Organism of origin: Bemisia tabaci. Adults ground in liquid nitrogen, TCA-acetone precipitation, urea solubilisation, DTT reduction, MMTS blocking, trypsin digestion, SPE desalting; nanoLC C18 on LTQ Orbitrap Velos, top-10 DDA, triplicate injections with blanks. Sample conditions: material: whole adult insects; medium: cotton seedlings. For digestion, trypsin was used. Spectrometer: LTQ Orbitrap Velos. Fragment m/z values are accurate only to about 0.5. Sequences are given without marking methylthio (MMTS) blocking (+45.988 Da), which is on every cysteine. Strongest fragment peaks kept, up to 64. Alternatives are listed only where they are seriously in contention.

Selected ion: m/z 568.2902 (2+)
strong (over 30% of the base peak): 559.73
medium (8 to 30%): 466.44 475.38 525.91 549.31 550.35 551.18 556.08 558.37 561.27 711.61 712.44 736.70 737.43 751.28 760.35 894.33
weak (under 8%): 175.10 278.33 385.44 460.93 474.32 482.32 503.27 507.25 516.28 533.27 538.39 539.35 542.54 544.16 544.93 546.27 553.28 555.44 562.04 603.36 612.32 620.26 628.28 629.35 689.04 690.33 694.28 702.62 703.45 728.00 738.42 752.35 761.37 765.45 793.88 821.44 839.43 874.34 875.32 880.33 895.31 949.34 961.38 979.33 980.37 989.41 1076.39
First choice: RVEMIMNSR [0.99]
PTMs: none
Monoisotopic mass: 1134.5638 Da
Share of listed intensity explained: 37%
Source protein: Class II aldolase/adducin N-terminal domain-containing protein (BEMITA_LOCUS12856, A0A9P0F8T5)
Location: 45-53
Protein's organism: Bemisia tabaci
Peaks accounted for:
y1: 175.10
y4: 507.25
y5: 620.26
y6: 751.28
y7: 880.33
y8: 979.33
b4: 516.28
b5: 629.35
b6: 760.35
b7: 874.34
b5-NH3: 612.32
p-H2O(2+): 559.73
y6 M+1: 752.35
b6 M+1: 761.37
b7 M+1: 875.32
y8 M+1: 980.37